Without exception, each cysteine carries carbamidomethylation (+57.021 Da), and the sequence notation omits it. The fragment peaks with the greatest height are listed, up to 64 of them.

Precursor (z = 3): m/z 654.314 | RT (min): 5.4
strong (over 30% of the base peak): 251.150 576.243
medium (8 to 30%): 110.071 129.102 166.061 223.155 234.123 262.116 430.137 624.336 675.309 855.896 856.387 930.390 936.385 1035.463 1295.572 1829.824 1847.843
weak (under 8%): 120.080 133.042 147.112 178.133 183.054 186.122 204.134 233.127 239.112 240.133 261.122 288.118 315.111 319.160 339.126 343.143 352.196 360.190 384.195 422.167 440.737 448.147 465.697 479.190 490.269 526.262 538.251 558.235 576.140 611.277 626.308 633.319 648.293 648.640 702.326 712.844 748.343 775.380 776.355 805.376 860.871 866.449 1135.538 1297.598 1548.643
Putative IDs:
1. IHTGEKPYVCTVPGCDK	very high
PTMs: only the fixed ones; Molecular formula: C84H133N23O27S2; Theoretical neutral mass: 1959.9183 Da; Matched intensity: 68%; Bond coverage: 12 of 16; Observed mass: 1959.920 Da; Stretches of unproven order: G4-K6, P7-Y8, C15-D16
Labelled peaks: 110.071 imm(H), 129.102 y1-H2O+, 133.042 imm(C(cam)), 147.112 y1+, 223.155 a2+, 233.127 internal PY-CO, 239.112 internal HT, 251.150 b2+, 261.122 internal PY, 288.118 internal TGE, 315.111 internal PGC, 352.196 b3+, 360.190 internal PYV, 422.167 y3+, 430.137 internal PGCD, 479.190 y4+, 558.235 y5-H2O+, 576.243 y5+, 648.293 y11++, 648.640 precursor-NH3+++, 675.309 y6+, 776.355 y7+, 805.376 y14++, 855.896 y15++, 936.385 y8+, 1035.463 y9+, 1295.572 y11+, 1829.824 y16-H2O+, 1847.843 y16+

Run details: Proteolytic enzyme: trypsin. Measured on Orbitrap Fusion Lumos.